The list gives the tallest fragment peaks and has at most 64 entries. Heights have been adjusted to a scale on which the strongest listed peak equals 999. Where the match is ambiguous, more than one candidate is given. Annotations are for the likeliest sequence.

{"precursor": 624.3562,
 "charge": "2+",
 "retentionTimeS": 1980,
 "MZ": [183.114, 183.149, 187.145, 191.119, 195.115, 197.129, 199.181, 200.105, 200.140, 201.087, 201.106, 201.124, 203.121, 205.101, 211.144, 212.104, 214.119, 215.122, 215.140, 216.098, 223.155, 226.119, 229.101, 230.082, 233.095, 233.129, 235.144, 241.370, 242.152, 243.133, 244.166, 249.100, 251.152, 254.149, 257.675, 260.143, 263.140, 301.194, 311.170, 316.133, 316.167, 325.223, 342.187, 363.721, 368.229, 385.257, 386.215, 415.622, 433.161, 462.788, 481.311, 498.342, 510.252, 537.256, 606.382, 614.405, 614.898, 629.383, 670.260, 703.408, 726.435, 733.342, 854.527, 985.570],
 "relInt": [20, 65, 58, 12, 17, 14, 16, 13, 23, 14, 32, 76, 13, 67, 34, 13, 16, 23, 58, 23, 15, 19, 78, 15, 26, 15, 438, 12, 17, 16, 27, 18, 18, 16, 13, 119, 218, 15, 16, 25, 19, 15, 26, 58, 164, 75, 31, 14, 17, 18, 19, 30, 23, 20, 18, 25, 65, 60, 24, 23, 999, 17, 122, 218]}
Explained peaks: internal LP-CO at 183.149 | internal PM-CO at 201.106 | internal LP at 211.144 | internal PM at 229.101 | a2 at 235.144 | internal MK at 260.143 | b2 at 263.140 | internal PML at 342.187 | y6++ at 363.721 | y3-NH3 at 368.229 | y3 at 385.257 | y4-NH3 at 481.311 | y4 at 498.342 | y5 at 629.383 | y6 at 726.435 | b6-NH3 at 733.342 | y7 at 854.527 | y8 at 985.570
First choice: YVMKPMLPIR (99%)
Chemical formula: C58H98N14O12S2
Calculated mass: 1246.6930 Da

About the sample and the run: Recorded for this sample: organism: Escherichia coli prey with Bdellovibrio bacteriovorus predator; strain: B. bacteriovorus HD100 Δbd0875 on E. coli S17-1; material: empty bdelloplasts enriched by Percoll gradient; genotype: predator deletion of bd0875 (MIDAS adhesin). Proteolytic enzyme: trypsin. Setup: Q Exactive, HCD.